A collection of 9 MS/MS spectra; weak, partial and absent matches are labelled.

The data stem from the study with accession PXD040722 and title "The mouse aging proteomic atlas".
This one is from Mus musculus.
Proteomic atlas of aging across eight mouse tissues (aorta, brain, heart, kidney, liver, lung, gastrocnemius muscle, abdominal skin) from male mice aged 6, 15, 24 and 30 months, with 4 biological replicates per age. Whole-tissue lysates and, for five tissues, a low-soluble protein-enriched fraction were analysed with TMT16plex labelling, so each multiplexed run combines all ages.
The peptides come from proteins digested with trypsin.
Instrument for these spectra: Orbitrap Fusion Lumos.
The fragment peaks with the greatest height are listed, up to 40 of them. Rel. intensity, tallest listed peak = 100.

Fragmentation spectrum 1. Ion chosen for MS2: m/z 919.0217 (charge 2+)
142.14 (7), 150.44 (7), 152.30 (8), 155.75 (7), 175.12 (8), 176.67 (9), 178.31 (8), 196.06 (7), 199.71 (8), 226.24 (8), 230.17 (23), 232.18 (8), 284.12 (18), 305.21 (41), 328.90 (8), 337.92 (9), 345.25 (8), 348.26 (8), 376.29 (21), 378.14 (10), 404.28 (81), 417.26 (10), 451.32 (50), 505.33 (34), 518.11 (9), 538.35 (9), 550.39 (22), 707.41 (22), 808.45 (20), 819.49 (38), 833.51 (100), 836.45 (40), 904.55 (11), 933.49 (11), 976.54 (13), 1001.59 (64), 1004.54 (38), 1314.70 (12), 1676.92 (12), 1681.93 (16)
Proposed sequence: [+304.2071]-VTW[+15.9949]EPAPGEVK[+304.2071] - strong, 90%
Fragment assignments: 833.51: y5 | 404.28: b1 | 1001.59: y7 | 451.32: y1 | 305.21: whole tag | 836.45: b4 | 1004.54: b6 | 505.33: b2 | 707.41: b3 | 550.39: y2 | 376.29: a1 | 808.45: a4 | 284.12: int(PGE) | 976.54: a6 | 1314.70: y9-H2O | 933.49: b5 | 904.55: y6 | 417.26: y5²⁺

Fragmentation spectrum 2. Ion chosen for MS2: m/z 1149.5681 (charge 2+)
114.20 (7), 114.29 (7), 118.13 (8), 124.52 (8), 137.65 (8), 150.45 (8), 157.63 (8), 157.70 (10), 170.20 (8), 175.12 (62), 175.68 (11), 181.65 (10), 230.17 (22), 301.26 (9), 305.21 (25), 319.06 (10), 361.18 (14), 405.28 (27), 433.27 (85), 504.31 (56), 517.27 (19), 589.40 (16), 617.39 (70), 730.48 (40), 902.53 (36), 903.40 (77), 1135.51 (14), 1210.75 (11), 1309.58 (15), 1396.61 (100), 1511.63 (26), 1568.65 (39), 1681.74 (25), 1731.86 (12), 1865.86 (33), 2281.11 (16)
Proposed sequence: [+304.2071]-QALLGDSSSQSW[+31.9898]NAGVADR - strong, 85%
Fragment assignments: 1396.61: y13 | 433.27: b1 | 903.40: y8-NH3 | 617.39: b3 | 175.12: y1 | 504.31: b2 | 730.48: b4 | 1568.65: y15 | 902.53: b6 | 1865.86: y18 | 405.28: a1 | 1511.63: y14 | 1681.74: y16 | 305.21: whole tag | 517.27: y5 | 589.40: a3 | 1309.58: y12 | 361.18: y3 | 1135.51: y10

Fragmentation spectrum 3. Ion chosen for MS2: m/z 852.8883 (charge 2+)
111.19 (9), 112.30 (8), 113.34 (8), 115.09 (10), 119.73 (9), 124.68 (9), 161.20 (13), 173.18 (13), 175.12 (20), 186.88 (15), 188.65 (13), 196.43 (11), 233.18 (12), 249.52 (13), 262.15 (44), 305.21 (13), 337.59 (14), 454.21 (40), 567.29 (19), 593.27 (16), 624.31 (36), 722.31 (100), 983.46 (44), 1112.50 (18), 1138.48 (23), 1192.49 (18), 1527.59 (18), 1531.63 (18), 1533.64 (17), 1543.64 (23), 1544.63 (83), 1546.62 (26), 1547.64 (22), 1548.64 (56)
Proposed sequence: [+304.2071]-C[+45.9877]LGPFDEW[+15.9949]ESR - weak, 40%
Fragment assignments: 722.31: y5 | 262.15: y2 | 983.46: b6 | 454.21: b1 | 624.31: b3 | 1138.48: y9 | 175.12: y1 | 567.29: b2 | 1112.50: b7 | 593.27: y4 | 305.21: whole tag

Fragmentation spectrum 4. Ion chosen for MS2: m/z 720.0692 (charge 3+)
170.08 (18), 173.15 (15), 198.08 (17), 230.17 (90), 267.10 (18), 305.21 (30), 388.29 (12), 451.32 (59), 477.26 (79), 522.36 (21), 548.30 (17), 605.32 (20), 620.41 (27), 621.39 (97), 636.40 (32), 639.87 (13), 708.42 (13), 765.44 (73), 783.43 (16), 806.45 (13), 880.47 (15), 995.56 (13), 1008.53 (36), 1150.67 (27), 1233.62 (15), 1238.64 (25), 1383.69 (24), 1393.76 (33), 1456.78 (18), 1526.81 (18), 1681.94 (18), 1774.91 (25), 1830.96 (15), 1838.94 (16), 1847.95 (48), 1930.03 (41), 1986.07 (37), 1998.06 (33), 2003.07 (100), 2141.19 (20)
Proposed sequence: [+304.2071]-GDAGP[+15.9949]K[+304.2071]GADGSP[+15.9949]GK[+304.2071] - moderate, 75%
Fragment assignments: 621.39: y3 | 477.26: b2 | 765.44: y5 | 451.32: y1 | 1008.53: y8 | 1393.76: b9 | 305.21: whole tag | 1150.67: b6 | 605.32: b4 | 1681.94: y12 | 548.30: b3 | 880.47: y6 | 639.87: b8²⁺ | 708.42: y4

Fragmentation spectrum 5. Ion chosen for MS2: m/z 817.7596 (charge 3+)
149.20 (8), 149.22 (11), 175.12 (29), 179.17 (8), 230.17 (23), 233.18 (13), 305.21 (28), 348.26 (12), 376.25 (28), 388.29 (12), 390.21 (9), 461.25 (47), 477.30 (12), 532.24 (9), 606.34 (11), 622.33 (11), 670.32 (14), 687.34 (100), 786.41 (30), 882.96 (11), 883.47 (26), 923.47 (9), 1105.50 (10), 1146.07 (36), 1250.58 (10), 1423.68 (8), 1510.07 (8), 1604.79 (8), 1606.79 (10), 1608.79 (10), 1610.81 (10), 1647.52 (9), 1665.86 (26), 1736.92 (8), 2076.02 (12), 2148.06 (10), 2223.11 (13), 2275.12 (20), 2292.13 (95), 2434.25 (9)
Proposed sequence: [+304.2071]-ATEED[-18.0106]GSEQK[+304.2071]VPEATNR - very weak, 30%; else [+304.2071]-ATEEDGSE[-18.0106]QK[+304.2071]VPEATNR - very weak, 20%; else [+304.2071]-ATEEDGS[-18.0106]EQK[+304.2071]VPEATNR - very weak, 20%; else [+304.2071]-ATEE[-18.0106]DGSEQK[+304.2071]VPEATNR - very weak, 20%
Fragment assignments for the first candidate: 687.34: y6 | 461.25: y4 | 786.41: y7 | 175.12: y1 | 376.25: b1 | 305.21: whole tag | 1665.86: b10 | 670.32: y6-NH3 | 2076.02: y16 | 348.26: a1 | 477.30: b2 | 606.34: b3 | 882.96: b11²⁺ | 1105.50: b8 | 923.47: y14²⁺ | 390.21: y3

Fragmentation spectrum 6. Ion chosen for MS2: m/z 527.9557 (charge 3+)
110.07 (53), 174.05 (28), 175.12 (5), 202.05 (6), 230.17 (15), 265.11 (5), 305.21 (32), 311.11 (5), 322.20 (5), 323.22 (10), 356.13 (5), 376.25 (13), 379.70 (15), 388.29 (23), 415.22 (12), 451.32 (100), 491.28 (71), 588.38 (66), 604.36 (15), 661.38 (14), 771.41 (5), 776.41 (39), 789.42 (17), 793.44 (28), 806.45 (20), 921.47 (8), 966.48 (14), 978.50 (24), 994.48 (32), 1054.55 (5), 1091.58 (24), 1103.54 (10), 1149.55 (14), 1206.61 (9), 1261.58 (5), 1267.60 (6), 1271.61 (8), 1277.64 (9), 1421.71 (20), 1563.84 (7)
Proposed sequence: [+304.2071]-ADLGDW[+31.9898]HK[+304.2071] - strong, 90%
Fragment assignments: 451.32: y1 | 491.28: b2 | 588.38: y2 | 110.07: Imm-H | 776.41: b5 | 994.48: b6 | 305.21: whole tag | 978.50: y5 | 1091.58: y6 | 806.45: y3 | 789.42: y3-NH3 | 604.36: b3 | 661.38: b4 | 966.48: a6 | 376.25: b1 | 1206.61: y7 | 921.47: y4 | 356.13: int(W[+31.9898]H)

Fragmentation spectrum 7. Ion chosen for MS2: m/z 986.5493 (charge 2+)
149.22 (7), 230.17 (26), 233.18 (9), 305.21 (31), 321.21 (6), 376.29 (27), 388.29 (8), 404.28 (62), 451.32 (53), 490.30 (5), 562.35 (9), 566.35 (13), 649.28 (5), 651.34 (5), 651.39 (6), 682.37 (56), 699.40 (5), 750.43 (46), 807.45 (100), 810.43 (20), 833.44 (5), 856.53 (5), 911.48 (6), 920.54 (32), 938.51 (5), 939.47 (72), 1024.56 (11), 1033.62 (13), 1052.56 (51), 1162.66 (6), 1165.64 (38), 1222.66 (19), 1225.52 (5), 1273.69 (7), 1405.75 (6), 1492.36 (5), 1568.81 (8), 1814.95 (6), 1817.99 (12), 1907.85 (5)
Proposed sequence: [+304.2071]-VYDQELLGPSDK[+304.2071] - very strong, 99%
Fragment assignments: 807.45: y5 | 939.47: b5 | 404.28: b1 | 682.37: b3 | 451.32: y1 | 1052.56: b6 | 750.43: y4 | 1165.64: b7 | 920.54: y6 | 305.21: whole tag | 376.29: a1 | 810.43: b4 | 1222.66: b8 | 566.35: y2 | 1033.62: y7 | 1024.56: a6 | 1568.81: y11 | 1273.69: y9-NH3 | 1162.66: y8 | 911.48: a5 | 1405.75: y10

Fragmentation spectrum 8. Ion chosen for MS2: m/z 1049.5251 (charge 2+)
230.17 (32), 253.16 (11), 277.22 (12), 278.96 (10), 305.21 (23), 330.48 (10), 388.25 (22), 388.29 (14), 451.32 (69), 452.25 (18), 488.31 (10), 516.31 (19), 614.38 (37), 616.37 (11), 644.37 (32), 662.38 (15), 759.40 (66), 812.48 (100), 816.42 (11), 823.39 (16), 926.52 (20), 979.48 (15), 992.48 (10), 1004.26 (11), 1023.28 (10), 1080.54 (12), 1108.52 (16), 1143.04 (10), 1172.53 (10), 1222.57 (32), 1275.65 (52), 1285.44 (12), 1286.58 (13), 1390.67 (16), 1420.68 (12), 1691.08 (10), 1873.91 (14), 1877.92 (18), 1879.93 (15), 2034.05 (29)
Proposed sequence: [+304.2071]-M[+15.9949]QQN[+0.9840]GYENPTYK[+304.2071] - very strong, 99%
Fragment assignments: 812.48: y4 | 451.32: y1 | 759.40: b4-CH4SO | 1275.65: y8 | 614.38: y2 | 1222.57: b8-CH4SO | 644.37: b3-CH4SO | 305.21: whole tag | 926.52: y5 | 516.31: b2-CH4SO | 452.25: b1 | 1390.67: y9 | 823.39: b4 | 1108.52: b7-CH4SO | 979.48: b6-CH4SO | 1286.58: b8 | 816.42: b5-CH4SO | 1172.53: b7

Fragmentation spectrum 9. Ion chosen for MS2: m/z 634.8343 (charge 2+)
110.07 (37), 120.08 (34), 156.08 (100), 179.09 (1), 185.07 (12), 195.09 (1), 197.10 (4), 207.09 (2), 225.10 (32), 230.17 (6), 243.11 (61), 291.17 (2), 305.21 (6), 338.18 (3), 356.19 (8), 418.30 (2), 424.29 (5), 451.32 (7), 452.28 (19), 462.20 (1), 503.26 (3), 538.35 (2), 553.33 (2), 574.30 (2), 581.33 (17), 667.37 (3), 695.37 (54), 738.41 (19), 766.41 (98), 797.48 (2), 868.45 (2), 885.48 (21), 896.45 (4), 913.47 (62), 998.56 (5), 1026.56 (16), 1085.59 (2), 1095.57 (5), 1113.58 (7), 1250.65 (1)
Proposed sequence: [+304.2071]-FENAFLSH - very strong, 99%
Fragment assignments: 156.08: y1 | 766.41: b4 | 913.47: b5 | 243.11: y2 | 695.37: b3 | 110.07: Imm-H | 120.08: Imm-F | 225.10: y2-H2O | 885.48: a5 | 452.28: b1 | 738.41: a4 | 581.33: b2 | 1026.56: b6 | 356.19: y3 | 1113.58: b7 | 305.21: whole tag | 1095.57: b7-H2O | 998.56: a6 | 424.29: a1 | 896.45: b5-NH3 | 503.26: y4 | 667.37: a3 | 338.18: y3-H2O | 1085.59: a7 | 553.33: a2 | 574.30: y5 | 462.20: int(ENAF)